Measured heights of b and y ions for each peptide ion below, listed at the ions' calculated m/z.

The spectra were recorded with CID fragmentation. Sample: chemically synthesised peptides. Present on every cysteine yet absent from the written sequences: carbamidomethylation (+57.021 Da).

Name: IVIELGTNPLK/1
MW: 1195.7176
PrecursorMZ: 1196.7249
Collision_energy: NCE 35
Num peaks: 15
357.25 15 y3
455.29 32 b4
471.29 33 y4
568.37 18 b5
572.34 20 y5
625.39 9 b6
629.36 61 y6
726.44 11 b7
742.45 100 y7
840.48 22 b8
871.49 45 y8
937.54 12 b9
984.57 51 y9
1050.62 11 b10
1083.64 7 y10

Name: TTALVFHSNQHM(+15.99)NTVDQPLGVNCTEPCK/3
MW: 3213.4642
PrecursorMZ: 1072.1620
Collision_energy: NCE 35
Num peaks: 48
307.14 1 y2
387.22 2 b4
397.66 1 y6(2+)
404.20 19 y3
429.23 1 b8(2+)
486.25 3 b9(2+)
486.29 3 b5
532.73 1 y9(2+)
533.24 2 y4
550.28 1 b10(2+)
589.27 1 y10(2+)
618.81 3 b11(2+)
633.36 1 b6
634.29 3 y5
692.33 8 b12(2+)
749.35 3 b13(2+)
759.34 2 y13(2+)
770.42 8 b7
794.32 5 y6
808.87 5 y14(2+)
857.45 5 b8
859.40 1 y15(2+)
908.36 55 y7
916.42 8 y16(2+)
971.49 100 b9
989.94 2 y17(2+)
1007.43 8 y8
1058.47 7 y18(2+)
1064.45 18 y9
1099.55 8 b10
1122.50 6 y19(2+)
1177.53 7 y10
1179.52 6 y20(2+)
1211.08 7 b22(2+)
1236.61 10 b11
1274.59 71 y11
1383.65 4 b12
1402.65 25 y12
1454.67 1 b26(2+)
1471.17 2 y25(2+)
1517.67 19 y13
1616.74 7 y14
1697.81 1 b15
1717.79 2 y15
1812.83 6 b16
1831.83 2 y16
1940.89 2 b17
1978.87 1 y17

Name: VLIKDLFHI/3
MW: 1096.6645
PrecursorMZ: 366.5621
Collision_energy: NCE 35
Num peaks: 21
132.10 1 y1
208.62 1 y3(2+)
213.16 11 b2
265.16 1 y4(2+)
269.16 1 y2
285.19 1 b5(2+)
322.67 1 y5(2+)
326.24 1 b3
341.73 1 b6(2+)
386.72 2 y6(2+)
416.23 2 y3
443.26 100 y7(2+)
454.34 1 b4
483.79 2 b8(2+)
499.81 23 y8(2+)
529.31 1 y4
569.37 1 b5
644.34 2 y5
682.45 1 b6
772.44 1 y6
829.52 1 b7

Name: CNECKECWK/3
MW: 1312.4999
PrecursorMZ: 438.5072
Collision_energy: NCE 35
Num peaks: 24
147.11 11 y1
167.10 3 y2(2+)
247.12 5 y3(2+)
275.08 21 b2
311.64 8 y4(2+)
333.19 13 y2
346.63 4 b5(2+)
375.68 35 y5(2+)
404.12 36 b3
411.15 23 b6(2+)
455.70 100 y6(2+)
491.16 7 b7(2+)
493.22 36 y3
520.22 66 y7(2+)
564.15 12 b4
577.24 77 y8(2+)
584.20 24 b8(2+)
622.27 42 y4
692.25 3 b5
750.36 3 y5
821.29 1 b6
910.39 2 y6
981.32 2 b7
1039.43 1 y7

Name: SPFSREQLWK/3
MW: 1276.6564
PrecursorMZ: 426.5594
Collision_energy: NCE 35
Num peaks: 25
147.11 1 y1
167.10 1 y2(2+)
185.09 6 b2
223.64 1 y3(2+)
287.67 1 y4(2+)
288.15 1 b5(2+)
332.16 1 b3
333.19 1 y2
352.67 1 b6(2+)
416.70 1 b7(2+)
419.19 1 b4
430.24 1 y6(2+)
446.28 1 y3
473.24 1 b8(2+)
547.29 100 y8(2+)
566.28 2 b9(2+)
574.33 1 y4
575.29 2 b5
595.82 8 y9(2+)
703.38 1 y5
704.34 1 b6
832.39 1 b7
859.48 1 y6
945.48 1 b8
946.51 1 y7

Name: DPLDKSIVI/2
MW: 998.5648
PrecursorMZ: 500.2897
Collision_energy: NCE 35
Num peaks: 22
213.09 4 b2
231.17 20 y2
280.19 1 y5(2+)
285.15 1 b5(2+)
326.17 10 b3
328.67 1 b6(2+)
337.71 1 y6(2+)
344.25 1 y3
385.21 3 b7(2+)
394.25 6 y7(2+)
431.29 1 y4
434.74 50 b8(2+)
441.20 7 b4
442.78 9 y8(2+)
559.38 6 y5
569.29 4 b5
656.33 5 b6
674.41 19 y6
769.41 43 b7
787.49 9 y7
868.48 100 b8
884.55 1 y8